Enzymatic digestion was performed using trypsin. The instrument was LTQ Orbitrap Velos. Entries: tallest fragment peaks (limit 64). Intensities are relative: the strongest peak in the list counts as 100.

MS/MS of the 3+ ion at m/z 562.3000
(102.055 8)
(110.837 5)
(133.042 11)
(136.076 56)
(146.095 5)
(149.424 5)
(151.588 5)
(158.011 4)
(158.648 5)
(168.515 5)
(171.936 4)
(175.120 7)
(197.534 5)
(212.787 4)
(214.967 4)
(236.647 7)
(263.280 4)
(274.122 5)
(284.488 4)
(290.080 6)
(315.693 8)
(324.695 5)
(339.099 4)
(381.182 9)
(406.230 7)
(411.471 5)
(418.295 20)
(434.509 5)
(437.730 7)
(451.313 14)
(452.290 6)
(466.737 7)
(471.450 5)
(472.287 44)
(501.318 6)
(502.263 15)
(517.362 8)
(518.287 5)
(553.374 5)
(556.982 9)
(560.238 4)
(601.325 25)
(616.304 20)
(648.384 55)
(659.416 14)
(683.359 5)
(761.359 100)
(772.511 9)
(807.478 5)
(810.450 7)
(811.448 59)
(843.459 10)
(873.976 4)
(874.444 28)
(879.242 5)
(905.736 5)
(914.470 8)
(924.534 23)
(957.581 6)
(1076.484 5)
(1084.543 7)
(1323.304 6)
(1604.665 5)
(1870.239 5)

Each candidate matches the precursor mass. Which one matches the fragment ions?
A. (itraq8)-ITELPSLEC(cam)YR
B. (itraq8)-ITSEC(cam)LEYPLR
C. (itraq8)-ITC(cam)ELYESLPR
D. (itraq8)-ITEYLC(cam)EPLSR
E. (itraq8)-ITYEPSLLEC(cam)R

Answer: D ((itraq8)-ITEYLC(cam)EPLSR). Matched b and y ion counts: 3 for A, 2 for B, 5 for C, 12 for D and 5 for E.

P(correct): 0.99
Fragment assignments:
* 102.055 = imm. E
* 133.042 = imm. C(cam)
* 136.076 = imm. Y
* 175.120 = y1
* 236.647 = y4++
* 274.122 = LC(cam) internal
* 290.080 = C(cam)E internal
* 381.182 = y6++
* 418.295 = b1
* 437.730 = y7++
* 472.287 = y4
* 601.325 = y5
* 648.384 = b3
* 761.359 = y6
* 811.448 = b4
* 874.444 = y7
* 924.534 = b5